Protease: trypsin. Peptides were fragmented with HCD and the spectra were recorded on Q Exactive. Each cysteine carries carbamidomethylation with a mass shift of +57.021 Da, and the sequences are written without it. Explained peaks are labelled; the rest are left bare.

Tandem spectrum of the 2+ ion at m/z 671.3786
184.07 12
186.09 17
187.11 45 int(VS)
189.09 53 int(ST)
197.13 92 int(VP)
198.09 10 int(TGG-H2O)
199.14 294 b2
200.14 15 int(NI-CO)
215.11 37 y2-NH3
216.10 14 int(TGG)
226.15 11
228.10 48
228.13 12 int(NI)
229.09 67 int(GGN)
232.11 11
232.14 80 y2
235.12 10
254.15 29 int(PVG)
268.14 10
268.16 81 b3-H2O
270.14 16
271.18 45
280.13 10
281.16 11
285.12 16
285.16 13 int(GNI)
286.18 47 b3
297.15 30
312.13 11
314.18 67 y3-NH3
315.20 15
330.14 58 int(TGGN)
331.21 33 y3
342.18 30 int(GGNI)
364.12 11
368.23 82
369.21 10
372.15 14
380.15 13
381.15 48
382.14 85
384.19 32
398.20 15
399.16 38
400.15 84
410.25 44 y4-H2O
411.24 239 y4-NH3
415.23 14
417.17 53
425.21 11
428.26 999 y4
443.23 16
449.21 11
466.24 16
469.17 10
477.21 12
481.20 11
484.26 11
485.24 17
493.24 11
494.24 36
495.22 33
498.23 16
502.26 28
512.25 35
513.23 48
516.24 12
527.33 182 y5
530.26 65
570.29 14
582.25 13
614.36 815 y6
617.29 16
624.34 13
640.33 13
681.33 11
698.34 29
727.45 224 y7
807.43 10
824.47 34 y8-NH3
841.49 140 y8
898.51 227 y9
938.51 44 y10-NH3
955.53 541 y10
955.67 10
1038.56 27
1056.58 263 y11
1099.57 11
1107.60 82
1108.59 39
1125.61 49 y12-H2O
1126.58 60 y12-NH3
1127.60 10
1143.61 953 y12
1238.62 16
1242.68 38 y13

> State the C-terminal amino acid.
R = arginine.

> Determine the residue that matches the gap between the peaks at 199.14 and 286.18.
Peak-to-peak difference 87.04; matches serine (S), residue mass 87.03.

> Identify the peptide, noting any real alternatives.
VVSTGGNISVPVGR
Probability correct: 99%

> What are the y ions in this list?
y2, y3, y4, y5, y6, y7, y8, y9, y10, y11, y12 and y13.

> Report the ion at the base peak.
Ion: y4. m/z: 428.26. Corresponds to the last 4 residues (PVGR), charge 1+.

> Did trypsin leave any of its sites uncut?
No missed sites.

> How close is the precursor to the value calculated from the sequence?
The mass error is +1.1 ppm, as the calculated m/z is 671.3779.